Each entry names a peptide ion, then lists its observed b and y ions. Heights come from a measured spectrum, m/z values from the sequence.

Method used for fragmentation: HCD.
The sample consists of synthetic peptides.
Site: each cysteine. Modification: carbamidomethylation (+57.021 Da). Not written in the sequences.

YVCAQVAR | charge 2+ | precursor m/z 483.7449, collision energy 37
175.119=160 "y1"|246.156=60 "y2"|263.139=70 "b2"|345.224=70 "y3"|352.679=10 "y6^2"
423.170=20 "b3"|473.283=150 "y4"|544.320=310 "y5"|704.351=1000 "y6"|803.419=150 "y7"

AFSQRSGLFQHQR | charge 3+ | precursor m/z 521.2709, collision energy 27
175.119=37 "y1"|219.113=111 "b2"|220.622=37 "y3^2"|303.178=74 "y2"|358.185=74 "y5^2"
440.236=148 "y3"|568.295=111 "y4"|628.834=74 "y10^2"|672.350=1000 "y11^2"|715.363=74 "y5"
745.884=148 "y12^2"|847.442=111 "b8"

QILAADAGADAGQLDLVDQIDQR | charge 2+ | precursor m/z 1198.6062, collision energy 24
175.119=180 "y1"|242.150=220 "b2"|303.178=550 "y2"|355.234=250 "b3"|418.204=600 "y3"
426.271=230 "b4"|497.308=190 "b5"|531.289=250 "y4"|612.335=260 "b6"|659.347=390 "y5"
683.372=270 "b7"|740.394=140 "b8"|774.374=1000 "y6"|811.431=200 "b9"|857.424=20 "y16^2"
873.442=360 "y7"|892.942=40 "y17^2"|926.458=210 "b10"|950.456=40 "y18^2"|985.974=60 "y19^2"
986.527=280 "y8"|997.495=200 "b11"|1021.493=120 "y20^2"|1054.516=70 "b12"|1078.035=200 "y21^2"
1101.553=480 "y9"|1182.575=130 "b13"|1214.638=380 "y10"|1295.659=110 "b14"|1342.696=110 "y11"
1399.718=460 "y12"|1410.686=70 "b15"|1470.755=290 "y13"|1523.770=60 "b16"|1585.782=350 "y14"
1622.838=140 "b17"|1656.819=150 "y15"|1713.840=380 "y16"|1737.865=50 "b18"|1784.877=170 "y17"
1865.924=20 "b19"|1899.904=160 "y18"|1970.941=130 "y19"|1979.008=60 "b20"

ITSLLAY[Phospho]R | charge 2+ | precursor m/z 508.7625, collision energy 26
175.119=40 "y1"|215.139=350 "b2"|301.639=50 "y4^2"|302.171=90 "b3"|401.697=20 "y6^2"
415.255=110 "b4"|418.149=100 "y2"|452.220=60 "y7^2"|489.186=560 "y3"|528.339=30 "b5"
602.270=730 "y4"|715.354=190 "y5"|802.386=1000 "y6"|903.434=290 "y7"

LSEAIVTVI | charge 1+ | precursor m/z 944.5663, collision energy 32
201.123=260 "b2"|231.170=60 "y2"|330.166=180 "b3"|401.203=1000 "b4"|514.287=200 "b5"
613.356=60 "b6"

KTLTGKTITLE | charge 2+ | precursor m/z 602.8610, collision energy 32
148.060=667 "y1"|230.150=519 "b2"|261.145=1000 "y2"|343.234=259 "b3"|362.192=222 "y3"
422.269=185 "b8^2"|444.282=259 "b4"|472.792=333 "b9^2"|501.303=556 "b5"|529.334=519 "b10^2"
576.324=74 "y5"|629.398=259 "b6"|704.419=74 "y6"|730.446=148 "b7"|761.440=370 "y7"
843.530=519 "b8"|862.488=630 "y8"|944.578=556 "b9"|975.572=852 "y9"|1057.662=111 "b10"
1076.620=703 "y10"

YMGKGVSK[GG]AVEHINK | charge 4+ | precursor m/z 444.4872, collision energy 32
147.113=720 "y1"|214.119=130 "y5^3"|256.153=140 "y4^2"|261.156=980 "y2"|295.111=110 "b2"
346.180=120 "b9^3"|370.208=210 "y6^2"|374.240=550 "y3"|405.727=170 "y7^2"|475.272=310 "y12^3"
494.279=590 "y13^3"|511.299=640 "y4"|526.796=180 "y8^2"|537.959=380 "y14^3"|570.312=610 "y9^2"
619.846=410 "y10^2"|636.317=80 "b6"|640.341=1000 "y5"|648.357=940 "y11^2"|712.404=240 "y12^2"
739.410=690 "y6"|740.915=510 "y13^2"|810.447=820 "y7"|1139.617=130 "y9"|1238.685=80 "y10"

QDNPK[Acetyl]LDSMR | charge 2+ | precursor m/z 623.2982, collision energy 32
175.119=170 "y1"|244.093=200 "b2"|358.136=110 "b3"|393.191=360 "y3"|444.734=950 "y7^2"
455.188=50 "b4"|508.218=410 "y4"|621.302=530 "y5"|791.408=240 "y6"|888.461=1000 "y7"
1002.504=330 "y8"|1117.531=130 "y9"

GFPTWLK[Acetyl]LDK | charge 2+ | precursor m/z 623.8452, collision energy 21
205.097=40 "b2"|521.800=1000 "y8^2"|545.329=20 "y4"|658.413=20 "y5"|844.493=30 "y6"
945.540=20 "y7"|1042.593=110 "y8"

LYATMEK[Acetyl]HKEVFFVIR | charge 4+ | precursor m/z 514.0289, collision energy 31
175.119=180 "y1"|267.674=30 "y4^2"|277.155=260 "b2"|288.203=230 "y2"|341.208=20 "y5^2"
348.192=30 "b3"|387.271=420 "y3"|519.311=90 "y8^2"|534.340=630 "y4"|535.625=210 "y12^3"
569.308=430 "y13^3"|572.795=60 "b9^2"|587.840=220 "y9^2"|592.987=540 "y14^3"|626.999=20 "b15^3"
637.316=60 "b10^2"|647.341=170 "y15^3"|672.893=350 "y10^2"|681.408=470 "y5"|737.414=570 "y11^2"
780.477=240 "y6"|802.935=950 "y12^2"|853.458=1000 "y13^2"|888.977=340 "y14^2"|909.519=290 "y7"
1037.614=200 "y8"|1174.673=100 "y9"

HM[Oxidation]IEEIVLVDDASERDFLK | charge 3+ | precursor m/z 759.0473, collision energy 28
147.113=507 "y1"|260.197=209 "y2"|285.102=582 "b2"|339.700=90 "y5^2"|385.181=90 "b6^2"
398.186=119 "b3"|407.265=224 "y3"|434.715=299 "b7^2"|483.256=433 "y8^2"|491.257=179 "b8^2"
527.228=45 "b4"|540.770=299 "y9^2"|598.283=45 "y10^2"|647.817=209 "y11^2"|656.271=254 "b5"
678.393=45 "y5"|704.359=209 "y12^2"|753.894=119 "y13^2"|769.355=522 "b6"|807.436=60 "y6"
810.436=164 "y14^2"|868.423=746 "b7"|874.957=134 "y15^2"|894.468=194 "y7"|934.938=343 "b16^2"
939.478=358 "y16^2"|965.505=209 "y8"|981.507=373 "b8"|996.020=1000 "y17^2"|1008.473=284 "b17^2"
1065.015=358 "b18^2"|1069.538=507 "y18^2"|1080.532=269 "y9"|1195.559=567 "y10"|1294.627=224 "y11"
1407.711=134 "y12"

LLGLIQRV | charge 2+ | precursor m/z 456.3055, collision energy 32
118.086=20 "y1"|227.175=110 "b2"|274.187=20 "y2"|284.197=110 "b3"|397.281=10 "b4"
402.246=90 "y3"|515.330=180 "y4"|628.414=60 "y5"|685.436=1000 "y6"|798.520=150 "y7"

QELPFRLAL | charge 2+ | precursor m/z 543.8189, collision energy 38
132.102=60 "y1"|203.139=30 "y2"|258.108=190 "b2"|358.726=160 "y6^2"|371.193=60 "b3"
472.324=70 "y4"|478.272=50 "b8^2"|619.393=190 "y5"|716.445=1000 "y6"|829.529=270 "y7"
958.572=50 "y8"